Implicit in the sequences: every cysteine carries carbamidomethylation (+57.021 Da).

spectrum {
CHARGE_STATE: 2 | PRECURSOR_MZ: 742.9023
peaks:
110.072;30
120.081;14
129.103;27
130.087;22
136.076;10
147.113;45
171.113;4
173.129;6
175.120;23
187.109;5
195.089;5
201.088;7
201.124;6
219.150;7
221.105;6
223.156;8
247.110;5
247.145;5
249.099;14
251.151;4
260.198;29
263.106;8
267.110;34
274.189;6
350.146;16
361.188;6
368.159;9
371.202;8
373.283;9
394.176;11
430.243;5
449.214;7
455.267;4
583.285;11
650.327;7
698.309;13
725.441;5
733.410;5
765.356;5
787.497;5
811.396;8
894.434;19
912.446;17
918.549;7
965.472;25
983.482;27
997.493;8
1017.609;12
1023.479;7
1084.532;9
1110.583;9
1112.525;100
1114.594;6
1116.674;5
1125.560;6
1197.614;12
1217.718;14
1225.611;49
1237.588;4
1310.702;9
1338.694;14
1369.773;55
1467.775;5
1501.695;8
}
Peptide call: DVRPDDLTAEIIK
Estimated confidence: 0.99
Modifications: none
Molecular formula: C64H109N17O23
Theoretical neutral mass: 1483.7882 Da
Precursor mass error: +1.2 ppm
Taxon: Streptomyces rimosus
Observed mass: 1483.790 Da
Fragment annotation: [(1112.525, "b10"), (1369.773, "y12"), (1225.611, "b11"), (147.113, "y1"), (260.198, "y2"), (983.482, "b9"), (129.103, "y1-H2O"), (965.472, "b9-H2O"), (130.087, "y1-NH3"), (894.434, "b8-H2O"), (912.446, "b8"), (1338.694, "b12"), (698.309, "b6"), (1197.614, "a11"), (583.285, "b5"), (1310.702, "a12"), (373.283, "y3"), (1084.532, "a10"), (811.396, "b7"), (371.202, "b3"), (201.088, "int AE"), (1114.594, "y10"), (787.497, "y7"), (187.109, "a2")]

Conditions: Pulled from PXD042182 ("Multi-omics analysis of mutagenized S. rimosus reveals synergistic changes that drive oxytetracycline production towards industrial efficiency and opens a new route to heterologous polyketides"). Sample organism: Streptomyces rimosus subsp. rimosus. The sample: material: cells. The proteins were cleaved with trypsin. MS instrument: Q Exactive HF. Charge deconvolution was applied to those fragments whose charge was readable.